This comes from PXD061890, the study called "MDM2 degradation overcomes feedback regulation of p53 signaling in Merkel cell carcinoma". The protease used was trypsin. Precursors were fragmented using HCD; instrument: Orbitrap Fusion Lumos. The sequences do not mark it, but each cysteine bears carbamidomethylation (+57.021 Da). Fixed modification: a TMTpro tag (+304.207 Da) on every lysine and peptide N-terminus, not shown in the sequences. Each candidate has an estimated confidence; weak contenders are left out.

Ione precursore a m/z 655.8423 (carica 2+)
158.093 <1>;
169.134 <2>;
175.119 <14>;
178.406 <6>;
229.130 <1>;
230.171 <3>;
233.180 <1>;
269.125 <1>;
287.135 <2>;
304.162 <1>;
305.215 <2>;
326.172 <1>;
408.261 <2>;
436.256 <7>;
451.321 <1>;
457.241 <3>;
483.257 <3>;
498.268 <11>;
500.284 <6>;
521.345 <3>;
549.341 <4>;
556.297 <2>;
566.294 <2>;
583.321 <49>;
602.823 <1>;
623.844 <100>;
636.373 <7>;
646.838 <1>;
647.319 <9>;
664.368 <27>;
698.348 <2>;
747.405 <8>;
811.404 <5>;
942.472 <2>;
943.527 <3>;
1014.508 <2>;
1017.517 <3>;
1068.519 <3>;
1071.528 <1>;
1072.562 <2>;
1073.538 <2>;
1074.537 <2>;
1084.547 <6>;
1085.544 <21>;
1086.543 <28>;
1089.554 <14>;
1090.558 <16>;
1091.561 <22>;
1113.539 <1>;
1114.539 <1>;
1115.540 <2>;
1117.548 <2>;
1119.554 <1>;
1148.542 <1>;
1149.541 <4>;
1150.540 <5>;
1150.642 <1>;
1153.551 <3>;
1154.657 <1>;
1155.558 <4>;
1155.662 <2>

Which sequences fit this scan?
MIDM(+15.99)PVER
Posterior probability: 0.99
Lower-ranked matches: none

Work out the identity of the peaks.
ion	m/z
y1-NH3+	158.09
y1+	175.12
y2-NH3+	287.14
y2+	304.16
cleaved tag	305.22
internal-PVE	326.17
a1+	408.26
b1+	436.26
y4-NH3+	483.26
y4+	500.28
a2+	521.35
b2+	549.34
y5-CH4SO+	583.32
precursor-CH4SO++	623.84
a3+	636.37
precursor-H2O++	646.84
y5+	647.32
b3+	664.37
y6-CH4SO+	698.35
b4-CH4SO+	747.41
b4+	811.40
b6-CH4SO+	943.53
b7-CH4SO+	1072.56

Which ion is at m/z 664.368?
m/z 664.368 is labelled b3+, which refers to the first 3 residues (MID), charge 1+.

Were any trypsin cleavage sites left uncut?
No.

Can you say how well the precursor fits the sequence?
The calculated m/z equals 655.8420; accordingly, the error equals +0.4 ppm.

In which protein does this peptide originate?
RNA-binding protein with serine-rich domain 1 (RNPS1, Q15287), residues 189 to 196.